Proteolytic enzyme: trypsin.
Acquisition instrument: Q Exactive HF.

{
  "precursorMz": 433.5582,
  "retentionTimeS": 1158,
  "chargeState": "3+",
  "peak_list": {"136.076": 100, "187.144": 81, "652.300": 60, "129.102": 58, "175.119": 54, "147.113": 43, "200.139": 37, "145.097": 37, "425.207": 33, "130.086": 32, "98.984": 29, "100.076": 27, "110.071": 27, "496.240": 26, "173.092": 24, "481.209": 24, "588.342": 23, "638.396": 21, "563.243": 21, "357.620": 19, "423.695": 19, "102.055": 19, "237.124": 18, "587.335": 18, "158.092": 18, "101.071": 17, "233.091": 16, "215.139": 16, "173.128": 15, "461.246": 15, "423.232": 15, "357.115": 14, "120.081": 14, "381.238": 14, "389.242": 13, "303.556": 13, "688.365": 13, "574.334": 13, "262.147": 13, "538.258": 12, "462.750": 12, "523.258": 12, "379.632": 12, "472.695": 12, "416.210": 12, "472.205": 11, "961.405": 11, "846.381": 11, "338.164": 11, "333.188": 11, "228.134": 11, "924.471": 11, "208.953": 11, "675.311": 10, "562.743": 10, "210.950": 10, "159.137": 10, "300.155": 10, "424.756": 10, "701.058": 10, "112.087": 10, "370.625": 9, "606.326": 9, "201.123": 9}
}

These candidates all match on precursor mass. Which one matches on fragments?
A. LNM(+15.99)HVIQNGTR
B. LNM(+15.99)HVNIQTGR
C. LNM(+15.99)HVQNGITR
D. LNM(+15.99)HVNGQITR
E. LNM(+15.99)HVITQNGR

B (LNM(+15.99)HVNIQTGR). The b and y ion matches total 5 for A, 7 for B, 4 for C, 5 for D and 4 for E.

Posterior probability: 99%
Peaks accounted for: imm Q (101.07) | imm H (110.07) | imm R-NH3 (112.09) | y1-NH3 (158.09) | y1 (175.12) | a2 (200.14) | b2 (228.13) | y3 (333.19) | y4 (461.25) | y8++ (462.75) | y5 (574.33) | y6 (688.37)